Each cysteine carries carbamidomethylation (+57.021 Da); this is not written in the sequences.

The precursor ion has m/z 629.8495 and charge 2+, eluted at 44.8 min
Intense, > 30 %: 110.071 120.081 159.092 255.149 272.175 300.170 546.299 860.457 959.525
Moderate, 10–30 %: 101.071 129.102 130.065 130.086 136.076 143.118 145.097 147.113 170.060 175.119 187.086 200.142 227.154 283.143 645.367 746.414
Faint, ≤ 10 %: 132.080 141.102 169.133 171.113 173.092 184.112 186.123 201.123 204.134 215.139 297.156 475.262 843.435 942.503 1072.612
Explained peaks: [(175.119, "y1 +R"), (475.262, "y4 +TQA"), (546.299, "y5 +A"), (645.367, "y6 +V"), (746.414, "y7 +T"), (860.457, "y8 +N"), (959.525, "y9 +V"), (1072.612, "y10 +L"), (300.170, "b2 +WL"), (843.435, "y8-17"), (942.503, "y9-17"), (272.175, "a2"), (143.118, "internal VA-28"), (145.097, "internal AT-28"), (171.113, "internal VA"), (173.092, "internal AT"), (201.123, "internal TV"), (101.071, "Imm-Q"), (159.092, "Imm-W")]
Likeliest peptide: WLVNTVATQAR
Estimated confidence: secure, 99%
Modifications: none
Error: +1.2 ppm
Backbone bonds with an ion: 8 of 10
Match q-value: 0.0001
Protein match: Protease HtpX (htpX, P65813)
Organism: Escherichia coli
Neutral mass: 1257.684 Da
Stretches of unproven order: T8-A10

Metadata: Sample: Escherichia coli. Enzyme used for proteolysis: trypsin. Instrument and fragmentation method: Q Exactive, HCD.